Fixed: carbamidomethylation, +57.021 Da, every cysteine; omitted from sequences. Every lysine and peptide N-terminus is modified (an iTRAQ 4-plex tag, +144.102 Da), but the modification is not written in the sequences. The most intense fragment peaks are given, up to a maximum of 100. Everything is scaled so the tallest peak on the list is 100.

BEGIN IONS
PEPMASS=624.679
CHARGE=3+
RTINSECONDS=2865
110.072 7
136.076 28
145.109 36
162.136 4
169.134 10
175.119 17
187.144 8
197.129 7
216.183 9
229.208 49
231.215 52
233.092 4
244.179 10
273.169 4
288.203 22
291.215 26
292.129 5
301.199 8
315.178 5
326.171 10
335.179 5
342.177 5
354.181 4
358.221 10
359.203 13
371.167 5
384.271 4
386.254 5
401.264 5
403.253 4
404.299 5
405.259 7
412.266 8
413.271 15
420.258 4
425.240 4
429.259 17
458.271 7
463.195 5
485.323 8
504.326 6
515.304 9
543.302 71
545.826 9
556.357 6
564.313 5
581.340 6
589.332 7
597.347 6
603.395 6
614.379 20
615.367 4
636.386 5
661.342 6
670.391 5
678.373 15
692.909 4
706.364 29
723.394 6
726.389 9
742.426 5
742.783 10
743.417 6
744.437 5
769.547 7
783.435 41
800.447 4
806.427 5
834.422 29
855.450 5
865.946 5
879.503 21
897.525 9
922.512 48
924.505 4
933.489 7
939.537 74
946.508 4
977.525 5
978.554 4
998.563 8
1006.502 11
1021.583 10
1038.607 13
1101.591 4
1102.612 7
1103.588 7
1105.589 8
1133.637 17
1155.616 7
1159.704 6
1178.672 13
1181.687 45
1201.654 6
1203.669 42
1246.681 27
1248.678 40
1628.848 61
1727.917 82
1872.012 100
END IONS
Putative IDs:
1) VGGANYQVPVEVRPSR (confidence 99%)
Mods: only the fixed ones | Monoisotopic mass: 1871.0135 Da | Bonds covered: 13 of 15 | From protein: Small ribosomal subunit protein uS7 (rpsG, Q5F5S2) | Taxon: Neisseria gonorrhoeae | Order not shown by the fragments: P9-V10, P14-S15
Matched peaks: 175.119 (y1) | 359.203 (y3) | 515.304 (y4) | 614.379 (y5) | 743.417 (y6) | 939.537 (y8) | 1038.607 (y9) | 1628.848 (y15) | 244.179 (b1) | 301.199 (b2) | 358.221 (b3) | 429.259 (b4) | 543.302 (b5) | 706.364 (b6) | 834.422 (b7) | 933.489 (b8) | 342.177 (y3-NH3) | 597.347 (y5-NH3) | 726.389 (y6-NH3) | 922.512 (y8-NH3) | 1021.583 (y9-NH3) | 216.183 (a1) | 401.264 (a4) | 678.373 (a6) | 806.427 (a7) | 1872.012 (precursor) | 326.171 (int PVE) | 425.240 (int VPVE) | 581.340 (int PVEVR) | 136.076 (Y immonium) | 145.109 (tag ion)

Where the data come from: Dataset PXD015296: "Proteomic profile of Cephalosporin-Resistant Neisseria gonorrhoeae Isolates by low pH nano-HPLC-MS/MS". The sample material stems from Neisseria gonorrhoeae. Sample details: material: cells; medium: GC agar; time: 20 h growth; extract: whole-cell lysate, tryptic peptides; itraq channels: reference strain ATCC 49226 (114) and three cephalosporin-resistant clinical isolates (115, 116, 117). Digestion protease: trypsin. The instrument in this experiment was Q Exactive.